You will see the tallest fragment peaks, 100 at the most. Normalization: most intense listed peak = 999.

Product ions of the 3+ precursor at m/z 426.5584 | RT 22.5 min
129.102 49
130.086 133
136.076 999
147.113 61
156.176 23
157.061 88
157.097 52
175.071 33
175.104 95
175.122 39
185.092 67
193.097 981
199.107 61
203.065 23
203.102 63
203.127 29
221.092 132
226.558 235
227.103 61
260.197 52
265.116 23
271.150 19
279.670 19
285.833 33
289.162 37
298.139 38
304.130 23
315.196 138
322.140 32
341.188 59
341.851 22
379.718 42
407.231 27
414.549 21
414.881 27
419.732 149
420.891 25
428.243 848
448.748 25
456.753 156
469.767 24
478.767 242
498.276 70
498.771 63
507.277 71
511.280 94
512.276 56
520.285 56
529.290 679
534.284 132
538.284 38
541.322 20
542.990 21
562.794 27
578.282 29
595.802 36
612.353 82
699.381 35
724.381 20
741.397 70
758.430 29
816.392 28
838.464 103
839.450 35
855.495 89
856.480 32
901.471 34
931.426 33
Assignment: GYTTPEAIRNR (99%)
Modified residues: none; Chemical formula: C54H88N18O18; Calculated mass: 1276.6524 Da; Error: +0.8 ppm; Share of listed intensity explained: 67%; Backbone bonds with an ion: 6 of 10; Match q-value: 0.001; Protein: S8 family serine peptidase (NA23_05775, A0AAI8CLQ9); Position in protein: 394-404
Assigned peaks:
- 136.076: immonium Y
- 185.092: int(TT-H2O)
- 193.097: a2
- 199.107: int(TP)
- 203.102: int(TT)
- 221.092: b2
- 227.103: int(PE)
- 265.116: int(YT)
- 271.150: y2-H2O
- 289.162: y2
- 298.139: int(PEA)
- 304.130: b3-H2O
- 315.196: y5++
- 322.140: b3
- 379.718: y6++
- 419.732: y7-NH3++
- 428.243: y7++
- 478.767: y8++
- 520.285: y9-H2O++
- 529.290: y9++
- 541.322: y4-NH3
- 612.353: y5-NH3
- 741.397: y6-NH3
- 758.430: y6

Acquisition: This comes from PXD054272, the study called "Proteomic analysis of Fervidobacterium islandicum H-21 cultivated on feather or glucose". Source species: Fervidobacterium islandicum. Bead-beating protein extraction, short SDS-PAGE migration, single-band excision, cysteine alkylation, trypsin digestion; data-dependent LC-MS/MS on an Orbitrap Exploris 480; spectral-count quantification. Sample conditions: strain: H-21; genome: CP126499. Digestion protease: trypsin. Run on Orbitrap Exploris 480.